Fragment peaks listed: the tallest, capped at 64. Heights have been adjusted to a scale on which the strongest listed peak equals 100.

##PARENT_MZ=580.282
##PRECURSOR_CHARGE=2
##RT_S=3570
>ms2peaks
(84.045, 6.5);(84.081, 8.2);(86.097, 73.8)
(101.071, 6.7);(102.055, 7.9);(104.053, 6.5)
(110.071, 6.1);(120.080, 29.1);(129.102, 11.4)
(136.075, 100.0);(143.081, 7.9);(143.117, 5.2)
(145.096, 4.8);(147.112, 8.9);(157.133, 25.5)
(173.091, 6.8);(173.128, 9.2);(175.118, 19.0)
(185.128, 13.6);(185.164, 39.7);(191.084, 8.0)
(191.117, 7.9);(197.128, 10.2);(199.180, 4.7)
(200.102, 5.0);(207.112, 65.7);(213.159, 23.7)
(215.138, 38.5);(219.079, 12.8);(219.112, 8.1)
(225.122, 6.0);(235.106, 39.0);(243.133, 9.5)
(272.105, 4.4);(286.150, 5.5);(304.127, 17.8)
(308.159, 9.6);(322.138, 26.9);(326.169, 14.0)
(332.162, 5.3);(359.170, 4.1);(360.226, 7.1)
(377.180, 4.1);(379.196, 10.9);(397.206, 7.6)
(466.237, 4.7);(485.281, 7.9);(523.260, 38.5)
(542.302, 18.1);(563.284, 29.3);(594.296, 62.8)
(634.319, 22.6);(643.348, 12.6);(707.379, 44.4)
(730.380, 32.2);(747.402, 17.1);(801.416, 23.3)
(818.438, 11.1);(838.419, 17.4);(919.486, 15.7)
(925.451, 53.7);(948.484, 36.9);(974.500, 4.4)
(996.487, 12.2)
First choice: YASMLAGYQR, toss-up or YSAMLAGYQR, long shot
The peaks leave doubt about the order of one residue pair.
Peak identities under the best match: 84.05 -> Imm-Q-NH3; 86.10 -> Imm-L/I; 101.07 -> Imm-Q; 104.05 -> Imm-M; 136.08 -> Imm-Y; 157.13 -> int. LA-CO; 175.12 -> y1; 185.13 -> int. LA; 191.08 -> int. SM-CO; 207.11 -> a2; 219.08 -> int. SM; 235.11 -> b2; 286.15 -> y2-NH3; 304.13 -> b3-H2O; 322.14 -> b3; 332.16 -> int. SML; 466.24 -> y3; 523.26 -> y4; 594.30 -> y5; 707.38 -> y6; 838.42 -> y7; 925.45 -> y8; 996.49 -> y9
Likely co-fragmented peptide: LVFASTGPVNR (2+), giving 213.16 -> b2; 360.23 -> b3; 485.28 -> y4; 542.30 -> y5; 643.35 -> y6; 730.38 -> y7; 801.42 -> y8; 948.48 -> y9

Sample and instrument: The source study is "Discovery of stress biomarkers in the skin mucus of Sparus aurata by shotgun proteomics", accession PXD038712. organism=Sparus aurata. Digestion was done with trypsin. The spectra were recorded on Q Exactive.